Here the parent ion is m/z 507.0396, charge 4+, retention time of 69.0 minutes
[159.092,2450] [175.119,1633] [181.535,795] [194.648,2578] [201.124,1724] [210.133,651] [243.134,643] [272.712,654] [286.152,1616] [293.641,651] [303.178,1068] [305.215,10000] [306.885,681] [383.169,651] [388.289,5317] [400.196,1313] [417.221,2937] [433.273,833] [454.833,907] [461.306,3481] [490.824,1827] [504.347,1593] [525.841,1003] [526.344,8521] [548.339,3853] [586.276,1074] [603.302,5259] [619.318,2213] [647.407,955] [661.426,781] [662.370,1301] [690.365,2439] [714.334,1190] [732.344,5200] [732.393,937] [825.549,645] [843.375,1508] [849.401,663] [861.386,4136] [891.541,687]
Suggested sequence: AK[TMTpro]K[TMTpro]DLEEWNQR - 99%
PTMs: a TMTpro tag on K2 and a TMTpro tag on K3
Elemental formula: C77[13C]14H147N21[15N]4O26
Mass error: -0.4 ppm
Intensity explained: 65%
Backbone bonds with an ion: 8 of 10
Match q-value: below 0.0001
From protein: Clathrin light chain B (Cltb, Q6IRU5)
Location: 132-142
Observed mass: 2024.129 Da
Order not fixed by the main ion series: A1-K2, K3-D4
What each peak is: 159.092 (Imm-W); 175.119 (y1); 243.134 (internal-LE); 286.152 (y2-NH3); 293.641 (y4-NH3++); 303.178 (y2); 305.215 (tag ion); 400.196 (y3-NH3); 417.221 (y3); 504.347 (b2); 526.344 (b4++); 548.339 (internal-K[TMTpro]D); 586.276 (y4-NH3); 603.302 (y4); 647.407 (b6++); 661.426 (internal-K[TMTpro]DL); 714.334 (y5-H2O); 732.344 (y5); 843.375 (y6-H2O); 861.386 (y6)

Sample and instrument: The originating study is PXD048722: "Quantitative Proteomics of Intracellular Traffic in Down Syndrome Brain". Organism of origin: Mus musculus. Sample conditions: strain: Ts65Dn x B6C3F1 offspring; material: cerebral cortex synaptic fraction; extract: Triton-insoluble synaptic fraction. The digesting enzyme was trypsin. Run on Orbitrap Fusion.